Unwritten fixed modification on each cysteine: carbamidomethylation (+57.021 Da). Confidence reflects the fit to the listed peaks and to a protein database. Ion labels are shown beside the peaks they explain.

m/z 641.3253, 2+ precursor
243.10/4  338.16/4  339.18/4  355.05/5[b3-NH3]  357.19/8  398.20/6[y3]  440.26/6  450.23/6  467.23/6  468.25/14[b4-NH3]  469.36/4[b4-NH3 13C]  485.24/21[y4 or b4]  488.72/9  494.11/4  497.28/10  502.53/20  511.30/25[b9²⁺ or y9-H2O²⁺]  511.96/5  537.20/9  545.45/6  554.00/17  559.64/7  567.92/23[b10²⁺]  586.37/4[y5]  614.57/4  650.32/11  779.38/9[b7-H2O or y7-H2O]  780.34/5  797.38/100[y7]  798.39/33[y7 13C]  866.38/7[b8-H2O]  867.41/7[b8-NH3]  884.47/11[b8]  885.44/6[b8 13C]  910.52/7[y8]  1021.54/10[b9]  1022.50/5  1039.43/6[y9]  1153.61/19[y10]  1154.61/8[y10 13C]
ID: KNEIPNTSHLE, probability 0.99
Chemical formula: C54H88N16O20
Intensity explained: 68%
Bond coverage: 8 of 10
Source protein: Phenylalanine--tRNA ligase alpha subunit (frs2, O42870)

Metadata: Sample source (organism): Schizosaccharomyces pombe OY26. The sample: strain: oy26; material: whole cell lysate; extract: in-gel digest with GluC. Proteins were subjected to digestion with Glu-C. Precursors were fragmented using CID; instrument: LTQ Orbitrap Elite. Fragment m/z values are accurate only to about 0.5.